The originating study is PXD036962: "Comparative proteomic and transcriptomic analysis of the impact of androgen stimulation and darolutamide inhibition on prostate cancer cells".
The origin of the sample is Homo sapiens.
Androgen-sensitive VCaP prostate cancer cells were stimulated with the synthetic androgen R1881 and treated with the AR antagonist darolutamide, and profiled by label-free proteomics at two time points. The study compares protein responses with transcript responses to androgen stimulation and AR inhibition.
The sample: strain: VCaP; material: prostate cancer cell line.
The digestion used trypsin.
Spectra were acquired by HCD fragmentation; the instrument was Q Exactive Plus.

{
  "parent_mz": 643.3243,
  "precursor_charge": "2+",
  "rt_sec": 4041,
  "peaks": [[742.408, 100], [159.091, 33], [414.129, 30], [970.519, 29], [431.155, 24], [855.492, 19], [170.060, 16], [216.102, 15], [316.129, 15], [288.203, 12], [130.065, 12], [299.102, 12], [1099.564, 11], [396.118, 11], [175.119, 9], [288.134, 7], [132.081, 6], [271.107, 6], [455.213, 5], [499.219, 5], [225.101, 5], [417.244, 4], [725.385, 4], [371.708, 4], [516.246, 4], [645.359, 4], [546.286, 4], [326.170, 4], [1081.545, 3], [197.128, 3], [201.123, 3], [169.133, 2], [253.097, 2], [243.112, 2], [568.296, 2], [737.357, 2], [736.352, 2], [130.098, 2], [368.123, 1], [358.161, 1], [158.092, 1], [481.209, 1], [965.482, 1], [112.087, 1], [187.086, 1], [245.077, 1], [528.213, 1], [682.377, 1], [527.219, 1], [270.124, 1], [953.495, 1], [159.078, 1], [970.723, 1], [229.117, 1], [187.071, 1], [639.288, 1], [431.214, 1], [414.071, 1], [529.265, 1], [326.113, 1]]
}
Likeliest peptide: WEDIPVEELR
Confidence: 0.99
PTMs: none; Formula: C58H88N14O19; Bonds covered: 9 of 9; Source protein: Leukemia inhibitory factor receptor (LIFR, P42702); Measured neutral mass: 1284.634 Da
Marked peaks: 112.087 immonium R-NH3 | 158.092 y1-NH3 | 159.091 immonium W | 169.133 internal PV-CO | 175.119 y1 | 197.128 internal PV | 201.123 internal DI-CO | 229.117 internal DI | 245.077 internal ED | 288.134 a2 | 288.203 y2 | 316.129 b2 | 326.170 internal DIP | 358.161 internal EDI | 371.708 y6 2+ | 417.244 y3 | 431.155 b3 | 455.213 internal EDIP | 529.265 y4-NH3 | 546.286 y4 | 568.296 internal PVEEL | 645.359 y5 | 725.385 y6-NH3 | 742.408 y6 | 855.492 y7 | 953.495 y8-NH3 | 970.519 y8 | 1081.545 y9-H2O | 1099.564 y9